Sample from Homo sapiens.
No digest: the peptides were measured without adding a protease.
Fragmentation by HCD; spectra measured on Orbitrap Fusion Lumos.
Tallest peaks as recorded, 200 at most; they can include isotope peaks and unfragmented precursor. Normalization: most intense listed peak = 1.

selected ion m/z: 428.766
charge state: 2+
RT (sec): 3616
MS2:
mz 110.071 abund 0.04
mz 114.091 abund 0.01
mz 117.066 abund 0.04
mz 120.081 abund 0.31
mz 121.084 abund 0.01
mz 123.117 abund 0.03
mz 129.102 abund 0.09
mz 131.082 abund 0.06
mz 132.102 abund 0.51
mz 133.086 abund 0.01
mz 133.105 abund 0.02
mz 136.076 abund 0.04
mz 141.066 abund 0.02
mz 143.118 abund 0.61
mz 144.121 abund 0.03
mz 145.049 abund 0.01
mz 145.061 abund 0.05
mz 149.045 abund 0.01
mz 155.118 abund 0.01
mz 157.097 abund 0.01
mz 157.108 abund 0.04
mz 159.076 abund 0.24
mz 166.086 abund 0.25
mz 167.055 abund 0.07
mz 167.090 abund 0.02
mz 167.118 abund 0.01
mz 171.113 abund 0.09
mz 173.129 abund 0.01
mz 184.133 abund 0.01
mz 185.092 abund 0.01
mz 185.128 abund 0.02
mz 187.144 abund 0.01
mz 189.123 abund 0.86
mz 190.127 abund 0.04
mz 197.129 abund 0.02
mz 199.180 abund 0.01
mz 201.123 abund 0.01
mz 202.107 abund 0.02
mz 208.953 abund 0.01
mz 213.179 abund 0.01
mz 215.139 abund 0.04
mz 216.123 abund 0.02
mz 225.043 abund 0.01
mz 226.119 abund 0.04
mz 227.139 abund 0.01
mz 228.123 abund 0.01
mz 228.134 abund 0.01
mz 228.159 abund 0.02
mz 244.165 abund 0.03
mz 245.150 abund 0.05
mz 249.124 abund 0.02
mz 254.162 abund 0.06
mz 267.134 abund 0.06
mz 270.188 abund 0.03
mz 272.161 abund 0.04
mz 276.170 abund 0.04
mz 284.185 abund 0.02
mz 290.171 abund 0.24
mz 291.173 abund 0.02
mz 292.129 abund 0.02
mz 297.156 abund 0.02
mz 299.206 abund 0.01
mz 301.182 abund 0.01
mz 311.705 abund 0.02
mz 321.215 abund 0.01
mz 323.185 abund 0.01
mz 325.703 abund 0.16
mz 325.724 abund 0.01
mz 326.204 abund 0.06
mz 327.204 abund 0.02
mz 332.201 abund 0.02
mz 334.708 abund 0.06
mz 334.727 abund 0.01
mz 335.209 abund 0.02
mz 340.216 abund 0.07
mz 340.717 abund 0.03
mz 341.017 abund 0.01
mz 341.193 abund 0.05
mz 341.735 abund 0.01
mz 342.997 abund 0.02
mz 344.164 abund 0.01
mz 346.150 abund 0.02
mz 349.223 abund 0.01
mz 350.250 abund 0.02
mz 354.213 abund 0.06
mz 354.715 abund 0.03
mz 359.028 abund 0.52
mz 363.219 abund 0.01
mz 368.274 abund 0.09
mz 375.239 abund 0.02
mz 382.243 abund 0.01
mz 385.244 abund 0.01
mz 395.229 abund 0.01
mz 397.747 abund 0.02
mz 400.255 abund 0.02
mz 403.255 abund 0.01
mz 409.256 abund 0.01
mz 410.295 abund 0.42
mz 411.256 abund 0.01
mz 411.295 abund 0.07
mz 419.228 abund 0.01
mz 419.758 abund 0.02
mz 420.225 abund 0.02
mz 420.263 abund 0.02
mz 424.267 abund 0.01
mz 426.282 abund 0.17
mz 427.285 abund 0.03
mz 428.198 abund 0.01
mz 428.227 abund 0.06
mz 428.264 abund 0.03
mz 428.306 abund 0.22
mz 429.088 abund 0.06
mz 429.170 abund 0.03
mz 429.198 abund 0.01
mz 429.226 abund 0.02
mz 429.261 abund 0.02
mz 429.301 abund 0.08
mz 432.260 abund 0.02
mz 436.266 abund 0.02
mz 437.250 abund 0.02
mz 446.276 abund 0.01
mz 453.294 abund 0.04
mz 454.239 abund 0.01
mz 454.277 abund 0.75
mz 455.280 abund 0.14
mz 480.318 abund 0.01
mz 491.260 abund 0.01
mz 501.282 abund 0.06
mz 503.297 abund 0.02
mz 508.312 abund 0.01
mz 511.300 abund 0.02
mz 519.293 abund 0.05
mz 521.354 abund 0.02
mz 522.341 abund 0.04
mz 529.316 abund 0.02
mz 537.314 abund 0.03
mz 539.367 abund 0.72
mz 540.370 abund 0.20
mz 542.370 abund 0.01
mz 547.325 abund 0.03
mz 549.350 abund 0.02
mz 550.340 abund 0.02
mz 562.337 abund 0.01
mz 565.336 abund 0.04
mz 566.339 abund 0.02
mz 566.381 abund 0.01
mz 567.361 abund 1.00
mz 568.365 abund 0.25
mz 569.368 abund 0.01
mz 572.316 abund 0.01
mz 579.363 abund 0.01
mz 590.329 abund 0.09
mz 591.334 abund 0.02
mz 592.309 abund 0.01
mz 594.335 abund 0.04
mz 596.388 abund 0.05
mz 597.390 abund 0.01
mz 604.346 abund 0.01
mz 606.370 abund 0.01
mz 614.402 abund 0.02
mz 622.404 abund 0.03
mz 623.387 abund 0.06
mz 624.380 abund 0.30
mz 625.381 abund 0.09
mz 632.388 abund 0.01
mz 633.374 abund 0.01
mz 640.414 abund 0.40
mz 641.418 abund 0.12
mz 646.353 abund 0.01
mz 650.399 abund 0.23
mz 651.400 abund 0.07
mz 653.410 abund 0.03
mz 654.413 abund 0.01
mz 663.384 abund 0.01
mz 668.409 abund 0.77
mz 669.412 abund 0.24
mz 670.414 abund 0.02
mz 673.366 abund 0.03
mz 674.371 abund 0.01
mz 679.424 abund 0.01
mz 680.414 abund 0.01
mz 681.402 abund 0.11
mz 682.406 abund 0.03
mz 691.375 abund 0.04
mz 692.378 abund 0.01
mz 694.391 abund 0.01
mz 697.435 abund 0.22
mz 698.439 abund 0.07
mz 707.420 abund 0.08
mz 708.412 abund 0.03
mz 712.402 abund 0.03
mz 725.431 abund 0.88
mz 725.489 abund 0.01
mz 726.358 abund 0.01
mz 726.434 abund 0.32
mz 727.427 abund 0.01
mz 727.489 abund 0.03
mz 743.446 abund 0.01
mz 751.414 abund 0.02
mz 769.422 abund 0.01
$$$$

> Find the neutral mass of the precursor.
The neutral mass is 855.517 Da, from (m/z − 1.00728) × 2.

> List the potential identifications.
RPSLITGI
Reliability: confident, 99%

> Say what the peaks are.
567.361 b5, 725.431 b7, 189.123 y2, 668.409 b6, 454.277 b4, 539.367 a5, 132.102 y1, 640.414 a6, 726.434 b7 isotope, 568.365 b5 isotope, 159.076 internal TG, 669.412 b6 isotope, 290.171 y3, 650.399 b6-H2O, 697.435 a7, 540.370 a5 isotope, 426.282 a4, 325.703 b6-H2O++, 455.280 b4 isotope, 641.418 a6 isotope, 171.113 y2-H2O, 707.420 b7-H2O, 698.439 a7 isotope, 651.400 b6-H2O isotope, 334.708 b6++, 131.082 internal TG-CO, 254.162 b2, 354.213 b7-H2O++, 326.204 b6-H2O++ isotope, 341.193 b3, 272.161 y3-H2O, 215.139 internal IT, 190.127 y2 isotope, 427.285 a4 isotope, 354.715 b7-H2O++ isotope, 335.209 b6++ isotope, 419.758 prec-H2O++, 133.105 y1 isotope, 197.129 internal IT-H2O, 291.173 y3 isotope, 437.250 b4-NH3, 436.266 b4-H2O, 670.414 b6 2nd isotope, 141.066 internal TG-H2O, 549.350 b5-H2O, 550.340 b5-NH3, 284.185 b5++, 420.263 prec-H2O++ isotope, 385.244 y4-H2O, 323.185 b3-H2O, 114.091 y1-H2O, 201.123 internal SL, 187.144 internal IT-CO, 363.219 b7++, 403.255 y4, 185.092 internal PS, 157.097 internal PS-CO, 569.368 b5 2nd isotope, 173.129 internal SL-CO